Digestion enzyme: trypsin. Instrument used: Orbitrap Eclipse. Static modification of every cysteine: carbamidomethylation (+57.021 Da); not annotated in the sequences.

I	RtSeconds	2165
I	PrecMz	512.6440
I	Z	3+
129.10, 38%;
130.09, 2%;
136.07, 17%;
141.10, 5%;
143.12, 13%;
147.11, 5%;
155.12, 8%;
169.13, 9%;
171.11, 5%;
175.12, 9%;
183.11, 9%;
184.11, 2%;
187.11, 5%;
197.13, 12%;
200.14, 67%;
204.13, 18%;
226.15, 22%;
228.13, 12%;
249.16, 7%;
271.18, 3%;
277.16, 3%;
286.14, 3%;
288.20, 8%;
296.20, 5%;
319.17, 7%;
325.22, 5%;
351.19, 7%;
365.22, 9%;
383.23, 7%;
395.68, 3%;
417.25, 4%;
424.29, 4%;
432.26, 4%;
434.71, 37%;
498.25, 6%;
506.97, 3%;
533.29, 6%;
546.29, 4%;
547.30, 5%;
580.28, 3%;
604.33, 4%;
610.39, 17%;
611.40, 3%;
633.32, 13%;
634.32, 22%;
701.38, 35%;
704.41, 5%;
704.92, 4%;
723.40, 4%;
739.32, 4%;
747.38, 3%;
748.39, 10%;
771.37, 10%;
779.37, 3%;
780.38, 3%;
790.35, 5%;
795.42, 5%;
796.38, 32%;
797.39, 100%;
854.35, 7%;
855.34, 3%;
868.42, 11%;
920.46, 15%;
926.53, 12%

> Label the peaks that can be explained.
129.10 -> y1-18 | 701.38 -> y7 | 226.15 -> b2 | 204.13 -> y2 | 610.39 -> b6 | 926.53 -> y9 | 351.19 -> y7^2 | 383.23 -> int(PVVS) | 533.29 -> y5 | 498.25 -> int(PATLD) | 147.11 -> y1 | 704.41 -> y14^2 | 187.11 -> y2-17 | 296.20 -> int(PVV) | 325.22 -> b3 | 604.33 -> y6 | 424.29 -> b4 | 506.97 -> precursor-17^3 | 286.14 -> int(LDG) | 130.09 -> y1-17

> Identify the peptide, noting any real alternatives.
KPVVSVPKPATLDGK (99%)

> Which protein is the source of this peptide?
Microneme protein, putative (TGME49_208730, S8GKM2), residues 392 to 406.